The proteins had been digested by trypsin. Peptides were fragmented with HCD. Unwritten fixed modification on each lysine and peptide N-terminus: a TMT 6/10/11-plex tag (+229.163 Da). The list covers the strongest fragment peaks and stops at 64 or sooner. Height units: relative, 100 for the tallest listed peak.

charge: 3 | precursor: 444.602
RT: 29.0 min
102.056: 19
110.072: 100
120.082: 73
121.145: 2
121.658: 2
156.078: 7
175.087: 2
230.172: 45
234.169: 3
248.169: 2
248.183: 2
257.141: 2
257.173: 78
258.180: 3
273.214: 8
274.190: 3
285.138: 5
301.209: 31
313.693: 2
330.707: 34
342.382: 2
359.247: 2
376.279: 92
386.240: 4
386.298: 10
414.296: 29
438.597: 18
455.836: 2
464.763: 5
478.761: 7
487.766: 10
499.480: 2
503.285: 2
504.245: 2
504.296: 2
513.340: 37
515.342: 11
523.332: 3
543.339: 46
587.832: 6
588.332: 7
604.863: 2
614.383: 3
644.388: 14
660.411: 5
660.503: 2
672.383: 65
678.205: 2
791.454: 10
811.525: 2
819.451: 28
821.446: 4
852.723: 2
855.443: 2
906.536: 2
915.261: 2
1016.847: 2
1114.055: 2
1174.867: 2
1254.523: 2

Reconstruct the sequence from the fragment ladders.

A neutral mass of 1330.784 Da follows from the precursor at m/z 444.602 with charge 3+.

Series: y; read from: C-terminus; start: water plus a proton (19.018):
y1 376.279: +357.261 = K(+229.16)
y2 513.340: +137.061 = H
y3 660.411: +147.071 = F
Remainder from the last y ion to MH+: 671.38 = a gap that this step does not resolve

Take a proton (1.007) as the start and read the b series from the N-terminus:
b1 301.209: +300.202 = A with the terminal +229.16
b2 414.296: +113.087 = L/I
b3 543.339: +129.043 = E
b4 672.383: +129.044 = E
b5 819.451: +147.068 = F
End of the b ladder to MH+ - H2O: 494.33 = tentatively H + K(+229.16), order unknown

The assignment is AIEEFHK, and calculation gives its mass as 1330.765 Da. The steps do not tell L from I, so the letters chosen there are not shown by the ladders.

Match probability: 99%
Annotation:
102.06: Imm-E
110.07: Imm-H
120.08: Imm-F
230.17: tag ion
257.14: internal FH-CO
257.17: y_2++
273.21: a_1
285.14: internal FH
301.21: b_1
330.71: y_3++
376.28: y_1
386.30: a_2
414.30: b_2
438.60: precursor-H2O+++
478.76: b_6++
513.34: y_2
515.34: a_3
543.34: b_3
644.39: a_4
660.41: y_3
672.38: b_4
791.45: a_5
819.45: b_5